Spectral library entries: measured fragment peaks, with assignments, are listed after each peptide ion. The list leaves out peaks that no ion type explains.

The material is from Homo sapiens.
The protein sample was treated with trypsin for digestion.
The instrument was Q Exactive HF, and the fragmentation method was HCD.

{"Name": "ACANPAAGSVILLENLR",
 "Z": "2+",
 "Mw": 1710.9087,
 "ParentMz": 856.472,
 "peakList": [[129.068, 7, "internal AG"], [141.103, 14, "internal PA-CO"], [158.095, 11, "y1-NH3"], [169.098, 20, "internal PA"], [175.055, 14, "b2"], [175.119, 46, "y1"], [185.166, 8, "internal VI-CO"], [186.088, 16, "internal AN"], [199.181, 9, "internal IL-CO"], [212.104, 17, "internal NP"], [213.162, 9, "internal VI"], [216.099, 9, "internal AGS"], [227.176, 11, "internal IL"], [228.136, 7, "internal NL"], [240.138, 18, "internal PAA"], [246.094, 10, "b3"], [283.141, 11, "internal ANP"], [288.204, 11, "y2"], [360.135, 21, "b4"], [402.248, 13, "y3"], [440.168, 17, "b5-NH3"], [531.293, 21, "y4"], [582.243, 12, "b7-NH3"], [644.375, 26, "y5"], [676.906, 19, "y13²⁺"], [757.462, 36, "y6"], [847.453, 15, "p-H2O²⁺"], [870.547, 45, "y7"], [1056.644, 22, "y9"], [1113.664, 100, "y10"], [1184.705, 68, "y11"], [1255.744, 23, "y12"], [1352.798, 73, "y13"]]}
Certainty: 0.99

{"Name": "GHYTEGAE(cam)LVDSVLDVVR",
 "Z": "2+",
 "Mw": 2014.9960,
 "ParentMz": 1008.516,
 "peakList": [[167.092, 19, "a2"], [175.120, 100, "y1"], [195.088, 91, "b2"], [358.151, 60, "b3"], [373.260, 20, "y3"], [488.274, 18, "y4"], [787.473, 49, "y7"], [902.457, 48, "y16-H2O²⁺"], [999.489, 59, "p-H2O²⁺"], [1001.545, 41, "y9"], [1015.467, 25, "b9"], [1114.642, 51, "y10"], [1300.687, 32, "y11"], [1428.750, 63, "y13"], [1821.894, 40, "y16"]]}
Certainty: 0.90

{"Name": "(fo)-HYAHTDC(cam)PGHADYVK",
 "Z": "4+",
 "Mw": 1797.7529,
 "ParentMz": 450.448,
 "peakList": [[129.103, 97, "y1-H2O"], [130.087, 93, "y1-NH3"], [133.043, 20, "imm C(cam)"], [136.076, 100, "imm Y"], [138.066, 15, "a1"], [147.113, 73, "y1"], [166.062, 74, "b1"], [209.103, 17, "internal AH"], [217.081, 8, "internal TD"], [246.181, 14, "y2"], [269.114, 41, "b4²⁺"], [279.097, 7, "internal DY"], [292.142, 10, "internal PGH"], [301.133, 17, "a2"], [319.643, 8, "b5²⁺"], [324.131, 13, "internal HAD"], [329.124, 48, "b2"], [350.136, 22, "internal ADY"], [366.687, 17, "y6²⁺"], [368.147, 11, "b6-H2O²⁺"], [372.168, 11, "a3"], [377.157, 22, "b6²⁺"], [381.151, 9, "internal GHAD"], [382.156, 15, "b3-H2O"], [400.162, 42, "b3"], [402.162, 16, "b10³⁺"], [409.250, 31, "y3"], [443.717, 27, "y8²⁺"], [445.943, 14, "p-H2O⁴⁺"], [448.165, 8, "b7-H2O²⁺"], [452.169, 16, "internal C(cam)PGH"], [457.162, 24, "b7²⁺"], [464.182, 65, "b12³⁺"], [515.231, 8, "y9-NH3²⁺"], [523.741, 13, "y9²⁺"], [524.269, 28, "y4"], [534.203, 10, "b9²⁺"], [537.222, 14, "b4"], [595.312, 50, "y5"], [638.245, 17, "b11²⁺"], [641.269, 9, "internal PGHADY"], [686.764, 37, "b12-H2O²⁺"], [695.768, 36, "b12²⁺"], [732.368, 11, "y6"], [753.289, 22, "b6"], [789.378, 10, "y7"], [886.435, 29, "y8"], [913.326, 20, "b7"]]}
Certainty: 0.85